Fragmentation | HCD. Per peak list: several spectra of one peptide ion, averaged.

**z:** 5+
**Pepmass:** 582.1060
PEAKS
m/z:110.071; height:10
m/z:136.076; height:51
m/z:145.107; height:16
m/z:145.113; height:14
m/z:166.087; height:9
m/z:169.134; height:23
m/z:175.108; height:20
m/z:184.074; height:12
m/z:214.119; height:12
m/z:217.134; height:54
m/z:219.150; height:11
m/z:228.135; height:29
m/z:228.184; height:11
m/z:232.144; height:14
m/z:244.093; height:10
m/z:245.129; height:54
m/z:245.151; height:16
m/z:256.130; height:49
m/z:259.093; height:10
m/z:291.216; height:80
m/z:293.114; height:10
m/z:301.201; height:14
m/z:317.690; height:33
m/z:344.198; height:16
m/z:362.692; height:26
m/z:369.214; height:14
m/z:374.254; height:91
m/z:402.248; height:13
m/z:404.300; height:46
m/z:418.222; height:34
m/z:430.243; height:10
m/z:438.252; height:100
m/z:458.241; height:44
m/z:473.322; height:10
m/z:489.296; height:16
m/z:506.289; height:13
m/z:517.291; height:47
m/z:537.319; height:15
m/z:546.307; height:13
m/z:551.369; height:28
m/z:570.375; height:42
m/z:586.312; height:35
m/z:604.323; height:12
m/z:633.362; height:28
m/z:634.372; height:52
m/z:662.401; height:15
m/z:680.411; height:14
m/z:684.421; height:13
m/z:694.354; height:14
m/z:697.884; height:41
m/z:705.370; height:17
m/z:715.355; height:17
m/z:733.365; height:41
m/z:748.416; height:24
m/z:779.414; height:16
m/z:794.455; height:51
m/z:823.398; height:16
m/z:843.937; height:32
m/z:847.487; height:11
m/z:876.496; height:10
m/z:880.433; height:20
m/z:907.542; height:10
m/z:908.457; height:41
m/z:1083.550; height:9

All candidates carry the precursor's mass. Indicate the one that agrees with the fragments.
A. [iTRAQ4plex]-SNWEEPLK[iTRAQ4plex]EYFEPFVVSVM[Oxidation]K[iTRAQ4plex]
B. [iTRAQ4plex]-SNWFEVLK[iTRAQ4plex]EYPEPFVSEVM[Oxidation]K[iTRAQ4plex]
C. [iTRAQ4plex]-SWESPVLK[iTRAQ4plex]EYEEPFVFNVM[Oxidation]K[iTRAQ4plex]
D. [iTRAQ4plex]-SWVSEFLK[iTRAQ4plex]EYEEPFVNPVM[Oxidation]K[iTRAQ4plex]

Candidate D, [iTRAQ4plex]-SWVSEFLK[iTRAQ4plex]EYEEPFVNPVM[Oxidation]K[iTRAQ4plex].

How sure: 0.99
Peak labels: y2 438.252 | y2-64 374.254 | y1 291.216 | int(PF) 245.129 | int(PF-28) 217.134 | y4 634.372 | Imm-Y 136.076 | b3 517.291 | int(PFVN) 458.241 | y4-64 570.375 | b12(2+) 908.457 | b5 733.365 | b9(2+) 697.884 | b4-18 586.312 | b2 418.222 | y4(2+) 317.690 | b11(2+) 843.937 | b8(2+) 633.362 | y5 748.416 | b6 880.433 | b5-18 715.355 | a5 705.370 | int(PFV) 344.198 | tag ion 145.107 | a3 489.296 | b10(2+) 779.414 | int(EFLK[iTRAQ4plex]) 662.401 | y3 537.319 | b1 232.144 | int(K[iTRAQ4plex]EYE) 694.354 | y5-64 684.421 | int(K[iTRAQ4plex]E) 402.248 | y8(2+) 546.307 | int(VN) 214.119 | b4 604.323 | y6 847.487 | int(EE) 259.093 | int(EY) 293.114 | y3-64 473.322